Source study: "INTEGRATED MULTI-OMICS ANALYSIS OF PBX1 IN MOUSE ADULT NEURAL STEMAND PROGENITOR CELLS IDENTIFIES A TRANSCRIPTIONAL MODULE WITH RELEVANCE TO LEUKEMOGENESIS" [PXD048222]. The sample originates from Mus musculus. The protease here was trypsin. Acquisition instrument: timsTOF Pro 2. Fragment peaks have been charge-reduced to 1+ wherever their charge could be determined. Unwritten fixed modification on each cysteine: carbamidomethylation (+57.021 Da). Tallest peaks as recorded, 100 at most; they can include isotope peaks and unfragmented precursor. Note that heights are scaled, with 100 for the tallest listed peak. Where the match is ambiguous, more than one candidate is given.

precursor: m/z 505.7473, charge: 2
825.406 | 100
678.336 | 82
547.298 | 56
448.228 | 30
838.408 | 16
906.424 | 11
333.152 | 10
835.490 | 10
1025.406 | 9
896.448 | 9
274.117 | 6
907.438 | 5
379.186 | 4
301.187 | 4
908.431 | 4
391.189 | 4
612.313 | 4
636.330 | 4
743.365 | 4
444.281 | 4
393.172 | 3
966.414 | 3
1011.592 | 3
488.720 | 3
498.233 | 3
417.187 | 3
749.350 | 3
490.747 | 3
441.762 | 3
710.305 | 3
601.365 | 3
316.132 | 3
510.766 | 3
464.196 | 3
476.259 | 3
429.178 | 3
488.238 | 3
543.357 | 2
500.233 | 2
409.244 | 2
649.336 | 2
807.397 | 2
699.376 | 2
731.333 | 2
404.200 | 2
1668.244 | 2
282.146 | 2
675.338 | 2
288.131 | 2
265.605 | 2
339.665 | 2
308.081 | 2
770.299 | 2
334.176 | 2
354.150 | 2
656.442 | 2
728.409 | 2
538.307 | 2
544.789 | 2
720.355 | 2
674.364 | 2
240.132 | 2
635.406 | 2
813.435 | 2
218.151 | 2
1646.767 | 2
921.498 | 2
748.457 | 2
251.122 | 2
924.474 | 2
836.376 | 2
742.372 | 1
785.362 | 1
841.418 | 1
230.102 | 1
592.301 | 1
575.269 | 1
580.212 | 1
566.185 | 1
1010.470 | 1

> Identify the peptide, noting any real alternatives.
NAFMVWSR 99%

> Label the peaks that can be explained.
274.117 internal-WS; 316.132 b3-NH3; 333.152 b3; 404.200 y6-H2O++; 448.228 y3; 464.196 b4; 547.298 y4; 678.336 y5; 731.333 b6-H2O; 749.350 b6; 807.397 y6-H2O; 825.406 y6; 836.376 b7; 896.448 y7

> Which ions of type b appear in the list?
b3, b4, b6 and b7.

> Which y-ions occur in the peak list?
y3, y4, y5, y6 and y7.